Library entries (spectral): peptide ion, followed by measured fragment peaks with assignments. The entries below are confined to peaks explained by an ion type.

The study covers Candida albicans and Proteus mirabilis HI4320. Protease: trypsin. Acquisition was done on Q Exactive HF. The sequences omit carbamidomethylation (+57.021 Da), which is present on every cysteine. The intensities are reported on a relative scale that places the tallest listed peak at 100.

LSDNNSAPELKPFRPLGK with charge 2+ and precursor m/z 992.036
129.103 / 15 <y1-H2O>
199.108 / 8 <PE-CO internal>
201.123 / 6 <b2>
202.082 / 6 <NS internal>
204.134 / 6 <y2>
227.102 / 23 <PE internal>
229.093 / 11 <NN internal>
230.077 / 6 <DN internal>
242.186 / 13 <LK internal>
298.141 / 7 <b3-H2O>
316.125 / 5 <NNS internal>
317.110 / 5 <SDN internal>
340.187 / 24 <PEL internal>
401.230 / 12 <PFR internal>
414.270 / 17 <y4>
430.193 / 5 <b4>
431.151 / 8 <SDNN internal>
468.282 / 15 <PELK internal>
527.207 / 6 <b5-NH3>
570.371 / 6 <y5>
613.261 / 5 <b6-H2O>
614.240 / 5 <b6-NH3>
684.295 / 6 <b7-H2O>
685.282 / 9 <b7-NH3>
797.475 / 12 <y7-NH3>
814.494 / 100 <y7>
942.592 / 22 <y8>
1055.675 / 18 <y9>
1264.750 / 7 <y11-NH3>
1281.770 / 94 <y11>
1352.808 / 15 <y12>
1439.834 / 9 <y13>
How sure: 0.99

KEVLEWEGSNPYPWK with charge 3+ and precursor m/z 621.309
129.102 / 41 <y1-H2O>
130.086 / 39 <y1-NH3>
136.076 / 40 <immonium Y>
147.112 / 39 <y1>
159.092 / 100 <immonium W>
207.113 / 40 <y3-NH3++>
333.193 / 17 <y2>
357.212 / 12 <b3>
430.245 / 78 <y3>
593.304 / 12 <y4>
599.340 / 22 <b5>
690.358 / 13 <y5>
785.413 / 17 <b6>
948.456 / 16 <y8>
How sure: 0.99

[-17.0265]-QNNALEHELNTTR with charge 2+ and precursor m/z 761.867
158.093 / 15 <y1-NH3>
175.120 / 58 <y1>
185.092 / 15 <TT-H2O internal>
186.088 / 14 <NA internal>
203.103 / 14 <TT internal>
208.072 / 20 <b2-H2O>
226.081 / 15 <b2>
267.109 / 11 <EH internal>
312.132 / 15 <a3>
323.100 / 17 <b3-NH3>
340.126 / 100 <b3>
383.170 / 20 <a4>
411.164 / 83 <b4>
604.341 / 35 <y5>
733.382 / 39 <y6>
870.443 / 53 <y7>
999.474 / 50 <y8>
1032.491 / 18 <b9>
How sure: 0.99

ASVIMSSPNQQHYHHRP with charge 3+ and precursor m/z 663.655
136.074 / 8 <immonium Y>
141.066 / 7 <b2-H2O>
159.076 / 19 <b2>
240.134 / 100 <b3-H2O>
258.145 / 39 <b3>
272.171 / 36 <y2>
340.162 / 17 <PNQ internal>
371.229 / 9 <b4>
409.232 / 52 <y3>
468.219 / 10 <PNQQ internal>
546.289 / 51 <y4>
657.314 / 18 <y10++>
709.349 / 39 <y5>
846.408 / 33 <y6>
974.464 / 14 <y7>
1102.527 / 10 <y8>
1313.620 / 11 <y10>
How sure: 0.99

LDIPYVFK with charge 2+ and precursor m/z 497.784
120.081 / 10 <immonium F>
129.102 / 24 <y1-H2O>
136.076 / 13 <immonium Y>
147.113 / 18 <y1>
201.124 / 34 <a2>
229.117 / 43 <b2>
233.128 / 64 <PY-CO internal>
261.123 / 100 <PY internal>
294.181 / 48 <y2>
360.192 / 47 <PYV internal>
393.248 / 29 <y3>
653.366 / 43 <y5>
How sure: 0.99